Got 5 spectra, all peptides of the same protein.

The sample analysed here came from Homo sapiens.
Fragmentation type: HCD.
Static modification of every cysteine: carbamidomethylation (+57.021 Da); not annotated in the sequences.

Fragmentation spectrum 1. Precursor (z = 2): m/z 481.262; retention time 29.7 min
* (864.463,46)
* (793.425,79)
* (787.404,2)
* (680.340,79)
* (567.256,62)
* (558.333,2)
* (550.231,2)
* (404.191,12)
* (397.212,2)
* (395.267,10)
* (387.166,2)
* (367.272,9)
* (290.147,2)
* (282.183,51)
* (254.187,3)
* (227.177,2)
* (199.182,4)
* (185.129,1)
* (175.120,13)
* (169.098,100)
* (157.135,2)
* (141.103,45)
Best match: PAILYNDR (very high)
Fragment annotation:
169.098: b2
680.340: y5
793.425: y6
567.256: y4
282.183: b3
864.463: y7
141.103: a2
175.120: y1
404.191: y3
395.267: b4
367.272: a4
199.182: internal IL-CO
254.187: a3
558.333: b5
397.212: y6^2
227.177: internal IL
387.166: y3-NH3
550.231: y4-NH3
290.147: y2
787.404: b7
157.135: internal AI-CO
185.129: internal AI

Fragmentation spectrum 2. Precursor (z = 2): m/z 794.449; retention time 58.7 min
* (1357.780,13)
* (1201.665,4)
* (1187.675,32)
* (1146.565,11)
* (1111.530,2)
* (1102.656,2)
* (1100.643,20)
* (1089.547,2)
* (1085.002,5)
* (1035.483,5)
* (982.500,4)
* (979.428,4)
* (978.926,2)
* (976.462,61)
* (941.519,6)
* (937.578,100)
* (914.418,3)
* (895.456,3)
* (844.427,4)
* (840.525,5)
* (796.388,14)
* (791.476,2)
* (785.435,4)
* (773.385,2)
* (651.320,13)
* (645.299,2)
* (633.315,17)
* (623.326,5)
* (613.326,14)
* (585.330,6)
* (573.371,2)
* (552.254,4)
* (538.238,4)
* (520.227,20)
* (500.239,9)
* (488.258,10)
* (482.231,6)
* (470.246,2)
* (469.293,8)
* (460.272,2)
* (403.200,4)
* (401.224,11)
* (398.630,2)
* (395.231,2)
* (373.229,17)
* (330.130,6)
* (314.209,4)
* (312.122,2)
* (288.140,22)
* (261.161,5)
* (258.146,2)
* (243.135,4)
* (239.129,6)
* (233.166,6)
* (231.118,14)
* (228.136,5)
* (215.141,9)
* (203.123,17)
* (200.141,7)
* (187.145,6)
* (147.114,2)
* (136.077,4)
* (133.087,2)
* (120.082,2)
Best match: MVGLSYPPAVIEALK (very high)
Fragment annotation:
937.578: y9
1187.675: y11
288.140: b3
1100.643: y10
373.229: a4
633.315: b6-H2O
203.123: a2
231.118: b2
651.320: b6
1357.780: y13
401.224: b4
488.258: b5
215.141: internal IE-CO
469.293: y9^2
840.525: y8
623.326: a6
314.209: y3-NH3
243.135: internal IE
136.077: imm Y
470.246: b5-H2O
147.114: y1
258.146: internal GLS

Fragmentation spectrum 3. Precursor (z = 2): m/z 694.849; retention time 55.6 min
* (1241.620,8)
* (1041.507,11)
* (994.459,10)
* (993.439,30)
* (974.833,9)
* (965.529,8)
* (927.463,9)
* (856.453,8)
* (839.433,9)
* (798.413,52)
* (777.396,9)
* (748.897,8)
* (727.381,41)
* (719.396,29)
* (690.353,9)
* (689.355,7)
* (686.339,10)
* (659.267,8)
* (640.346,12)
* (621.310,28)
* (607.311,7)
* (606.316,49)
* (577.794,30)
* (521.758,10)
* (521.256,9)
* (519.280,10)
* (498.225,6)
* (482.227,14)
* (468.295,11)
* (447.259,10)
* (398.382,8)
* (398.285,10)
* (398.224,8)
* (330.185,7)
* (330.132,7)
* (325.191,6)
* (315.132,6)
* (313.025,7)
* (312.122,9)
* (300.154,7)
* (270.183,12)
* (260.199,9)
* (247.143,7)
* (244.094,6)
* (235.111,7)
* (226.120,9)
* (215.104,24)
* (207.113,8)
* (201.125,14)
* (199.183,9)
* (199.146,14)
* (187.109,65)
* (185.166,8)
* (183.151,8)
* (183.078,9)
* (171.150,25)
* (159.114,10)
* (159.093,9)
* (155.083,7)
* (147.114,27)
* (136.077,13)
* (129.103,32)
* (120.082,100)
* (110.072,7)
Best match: FSLNEASGDHALK (very high)
Fragment annotation:
120.082: imm F
798.413: y8
727.381: y7
129.103: y1-H2O
577.794: y11^2
621.310: y12^2
147.114: y1
640.346: y6
468.295: y4
1041.507: y10
521.758: y10^2 M+1
686.339: parent-NH3^2
260.199: y2
927.463: y9
521.256: y10^2
207.113: a2
1241.620: y12
330.185: b3-H2O
110.072: imm H
235.111: b2
315.132: internal NEA

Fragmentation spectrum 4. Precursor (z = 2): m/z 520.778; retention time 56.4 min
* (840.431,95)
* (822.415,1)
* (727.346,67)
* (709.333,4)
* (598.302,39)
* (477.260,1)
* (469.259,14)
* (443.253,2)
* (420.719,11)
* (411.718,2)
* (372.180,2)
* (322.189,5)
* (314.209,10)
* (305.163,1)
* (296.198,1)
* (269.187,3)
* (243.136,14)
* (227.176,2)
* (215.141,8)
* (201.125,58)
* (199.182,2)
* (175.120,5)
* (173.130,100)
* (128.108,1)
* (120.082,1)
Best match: SLLEEFFR (very high)
Fragment annotation:
173.130: a2
840.431: y6
727.346: y5
201.125: b2
598.302: y4
243.136: internal LE
469.259: y3
420.719: y6^2
314.209: b3
215.141: internal LE-CO
175.120: y1
322.189: y2
709.333: y5-H2O
199.182: internal LL-CO
372.180: internal LEE
443.253: b4
227.176: internal LL
411.718: y6-H2O^2
822.415: y6-H2O
120.082: imm F
305.163: y2-NH3
296.198: b3-H2O
477.260: y7^2

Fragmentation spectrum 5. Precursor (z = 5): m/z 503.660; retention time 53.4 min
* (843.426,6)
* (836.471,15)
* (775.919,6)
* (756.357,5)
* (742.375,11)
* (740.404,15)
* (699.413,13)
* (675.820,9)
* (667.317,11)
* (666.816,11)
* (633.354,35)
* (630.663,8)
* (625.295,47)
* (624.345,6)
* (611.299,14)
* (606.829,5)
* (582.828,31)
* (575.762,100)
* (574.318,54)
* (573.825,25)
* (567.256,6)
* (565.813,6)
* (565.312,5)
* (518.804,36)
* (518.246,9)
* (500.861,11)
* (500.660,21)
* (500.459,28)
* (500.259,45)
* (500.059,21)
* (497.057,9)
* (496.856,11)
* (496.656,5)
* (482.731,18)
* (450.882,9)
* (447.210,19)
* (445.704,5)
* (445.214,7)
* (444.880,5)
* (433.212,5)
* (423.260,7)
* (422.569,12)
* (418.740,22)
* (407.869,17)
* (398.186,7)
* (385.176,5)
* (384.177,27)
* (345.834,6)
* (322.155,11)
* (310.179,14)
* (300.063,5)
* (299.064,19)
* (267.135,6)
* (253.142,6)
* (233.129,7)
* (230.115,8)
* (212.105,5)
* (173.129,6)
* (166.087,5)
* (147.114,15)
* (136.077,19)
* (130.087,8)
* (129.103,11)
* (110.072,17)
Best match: PYHNLMHAADVTQTVHYLLYK (very high)
Fragment annotation:
575.762: b10^2
574.318: y9-NH3^2
625.295: b11^2
500.259: parent-NH3^5
518.804: y8^2
633.354: y10^2
582.828: y9^2
500.459: parent-NH3^5 M+1
384.177: b10^3
573.825: y9-H2O^2
418.740: y6^2
500.660: parent-NH3^5 M+2
500.059: parent-H2O^5
447.210: b7^2
136.077: imm Y
482.731: b8^2
110.072: imm H
740.404: y12^2
836.471: y6
147.114: y1
310.179: y2
699.413: y5
422.569: y10^3
322.155: b8^3
667.317: b12-NH3^2
666.816: b12-H2O^2
129.103: y1-H2O
500.861: parent-NH3^5 M+3
450.882: b12^3
675.820: b12^2
518.246: b9^2
130.087: y1-NH3
230.115: internal TQ
630.663: y16^3
233.129: a2
398.186: b3
423.260: y3
775.919: y13^2
624.345: y10-H2O^2
567.256: b10-NH3^2
345.834: b9^3
756.357: b6
212.105: internal TQ-H2O

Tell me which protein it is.
Dual specificity calcium/calmodulin-dependent 3',5'-cyclic nucleotide phosphodiesterase 1C (PDE1C, Q14123).

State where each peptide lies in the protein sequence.
MVGLSYPPAVIEALK (150-164), FSLNEASGDHALK (174-186), PYHNLMHAADVTQTVHYLLYK (226-246), PAILYNDR (287-294), SLLEEFFR (393-400).

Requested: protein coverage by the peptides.
They account for 65 of the protein's 709 residues (9%).